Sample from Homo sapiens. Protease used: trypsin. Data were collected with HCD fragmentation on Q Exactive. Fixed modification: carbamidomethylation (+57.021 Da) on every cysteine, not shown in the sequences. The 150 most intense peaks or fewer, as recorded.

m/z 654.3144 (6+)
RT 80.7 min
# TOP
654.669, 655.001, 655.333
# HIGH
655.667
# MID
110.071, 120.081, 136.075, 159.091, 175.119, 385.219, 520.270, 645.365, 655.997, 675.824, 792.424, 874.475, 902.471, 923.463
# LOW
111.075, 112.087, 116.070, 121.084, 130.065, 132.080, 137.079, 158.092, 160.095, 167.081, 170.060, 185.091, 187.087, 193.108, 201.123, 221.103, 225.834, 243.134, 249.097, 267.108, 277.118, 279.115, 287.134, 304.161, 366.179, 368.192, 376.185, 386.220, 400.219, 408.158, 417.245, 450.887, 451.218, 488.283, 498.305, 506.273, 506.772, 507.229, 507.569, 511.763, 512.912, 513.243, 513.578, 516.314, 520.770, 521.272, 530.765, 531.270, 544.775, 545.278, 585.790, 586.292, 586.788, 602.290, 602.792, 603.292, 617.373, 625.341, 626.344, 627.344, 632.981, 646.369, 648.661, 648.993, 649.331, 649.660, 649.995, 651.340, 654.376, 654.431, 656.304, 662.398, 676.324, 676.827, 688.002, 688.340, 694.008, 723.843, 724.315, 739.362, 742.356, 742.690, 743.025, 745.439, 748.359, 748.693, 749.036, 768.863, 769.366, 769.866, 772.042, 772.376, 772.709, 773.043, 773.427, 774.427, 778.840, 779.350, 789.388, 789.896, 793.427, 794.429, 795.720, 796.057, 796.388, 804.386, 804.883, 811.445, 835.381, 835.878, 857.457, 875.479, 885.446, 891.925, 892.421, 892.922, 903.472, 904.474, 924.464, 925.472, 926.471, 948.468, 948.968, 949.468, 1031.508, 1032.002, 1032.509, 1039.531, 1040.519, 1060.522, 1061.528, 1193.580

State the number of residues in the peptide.
Residues: 33.

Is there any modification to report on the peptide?
Nope.

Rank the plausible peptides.
DLHEDNVTEQTHHIIIPSYAAWFDYNSVHAIER
Match probability: 0.99

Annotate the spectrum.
{"110.071": "Imm-H", "111.075": "Imm-H+i", "112.087": "Imm-R-NH3", "120.081": "Imm-F", "121.084": "Imm-F+i", "136.075": "Imm-Y", "137.079": "Imm-Y+i", "158.092": "y1-NH3", "159.091": "Imm-W", "160.095": "Imm-W+i", "167.081": "PS-H2O internal", "175.119": "y1", "185.091": "PS internal", "201.123": "a2", "243.134": "IE internal", "249.097": "HE-H2O internal", "267.108": "HE internal", "287.134": "y2-NH3", "304.161": "y2", "366.179": "b3", "400.219": "y3-NH3", "417.245": "y3", "450.887": "y11(3+)", "451.218": "y11(3+)+i", "488.283": "y4", "512.912": "y12(3+)", "513.243": "y12(3+)+i", "513.578": "y12(3+)+2i", "544.775": "y9(2+)", "545.278": "y9(2+)+i", "602.290": "y10(2+)", "602.792": "y10(2+)+i", "603.292": "y10(2+)+2i", "625.341": "y5", "626.344": "y5+i", "675.824": "y11(2+)", "676.324": "y11(2+)+i", "676.827": "y11(2+)+2i", "694.008": "b18(3+)", "748.359": "b19(3+)", "748.693": "b19(3+)+i", "768.863": "y12(2+)", "769.366": "y12(2+)+i", "769.866": "y12(2+)+2i", "772.042": "b20(3+)", "772.376": "b20(3+)+i", "772.709": "b20(3+)+2i", "773.043": "b20(3+)+3i", "778.840": "b13(2+)", "795.720": "b21(3+)", "796.057": "b21(3+)+i", "796.388": "b21(3+)+2i", "804.386": "y13(2+)", "804.883": "y13(2+)+i", "811.445": "y7", "835.381": "b14(2+)", "835.878": "b14(2+)+i", "891.925": "b15(2+)", "892.421": "b15(2+)+i", "892.922": "b15(2+)+2i", "948.468": "b16(2+)", "948.968": "b16(2+)+i", "949.468": "b16(2+)+2i", "1031.508": "b18-H2O(2+)", "1032.002": "b18-H2O(2+)+i", "1032.509": "b18-H2O(2+)+2i", "1040.519": "b18(2+)"}

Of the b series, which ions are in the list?
b3, b13, b14, b15, b16, b18, b19, b20 and b21.

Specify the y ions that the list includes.
y1, y2, y3, y4, y5, y7, y9, y10, y11, y12 and y13.

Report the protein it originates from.
SWI/SNF complex subunit SMARCC2 (SMARCC2, Q8TAQ2), residues 411 to 443.